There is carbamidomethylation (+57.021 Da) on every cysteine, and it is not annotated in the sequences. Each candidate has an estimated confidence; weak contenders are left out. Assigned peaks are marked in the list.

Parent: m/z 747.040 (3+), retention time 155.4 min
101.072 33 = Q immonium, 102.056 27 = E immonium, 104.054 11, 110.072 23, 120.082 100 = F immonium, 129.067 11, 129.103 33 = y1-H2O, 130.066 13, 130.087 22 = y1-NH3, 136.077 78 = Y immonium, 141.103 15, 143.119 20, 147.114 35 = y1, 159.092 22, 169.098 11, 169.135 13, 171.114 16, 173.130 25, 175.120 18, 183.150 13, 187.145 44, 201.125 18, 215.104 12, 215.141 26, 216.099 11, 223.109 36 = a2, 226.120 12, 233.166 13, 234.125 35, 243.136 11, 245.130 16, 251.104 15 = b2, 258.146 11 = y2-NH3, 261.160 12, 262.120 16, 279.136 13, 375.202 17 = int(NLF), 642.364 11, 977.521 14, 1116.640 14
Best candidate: SYVDNLFEQLANENDVLQK
Confidence: 0.60

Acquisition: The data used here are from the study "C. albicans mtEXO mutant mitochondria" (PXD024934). The sample material stems from Candida albicans. The sample: material: isolated mitochondria; extract: FASP trypsin digest. Digestion of the proteins employed trypsin. Recorded with HCD fragmentation (instrument: LTQ Orbitrap Elite).